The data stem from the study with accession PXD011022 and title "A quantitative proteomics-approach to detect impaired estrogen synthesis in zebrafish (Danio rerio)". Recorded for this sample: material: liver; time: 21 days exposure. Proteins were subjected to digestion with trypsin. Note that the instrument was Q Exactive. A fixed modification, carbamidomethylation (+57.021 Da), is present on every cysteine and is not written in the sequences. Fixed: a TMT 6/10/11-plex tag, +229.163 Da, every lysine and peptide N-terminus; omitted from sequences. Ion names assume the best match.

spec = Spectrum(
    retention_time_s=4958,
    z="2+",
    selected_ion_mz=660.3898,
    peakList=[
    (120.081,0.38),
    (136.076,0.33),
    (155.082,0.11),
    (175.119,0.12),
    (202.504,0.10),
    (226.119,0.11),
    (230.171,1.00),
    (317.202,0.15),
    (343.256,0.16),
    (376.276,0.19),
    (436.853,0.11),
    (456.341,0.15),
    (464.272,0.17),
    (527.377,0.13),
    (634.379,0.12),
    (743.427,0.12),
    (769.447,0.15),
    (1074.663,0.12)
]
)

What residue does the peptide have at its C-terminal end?
Lysine [K].

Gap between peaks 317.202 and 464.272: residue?
A difference of 147.070 is observed; it matches phenylalanine (F), residue mass 147.068.

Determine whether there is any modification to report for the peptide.
No reportable modification.

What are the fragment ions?
m/z 376.276: y(1) +K
m/z 743.427: y(4) +GYF
m/z 317.202: b(1) +S
m/z 464.272: b(2) +F
m/z 634.379: b(4) +LG
m/z 120.081: F immonium
m/z 136.076: Y immonium
m/z 230.171: tag ion

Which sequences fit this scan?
{"SFLGYFK": "very high"}

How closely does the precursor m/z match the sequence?
Calculation gives m/z 660.3918, hence an error of -3.1 ppm.

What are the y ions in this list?
y1 and y4.

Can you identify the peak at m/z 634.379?
That peak, m/z 634.379, is b(4): the first 4 residues (SFLG), charge 1+.

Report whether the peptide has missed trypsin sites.
Missed sites: 0.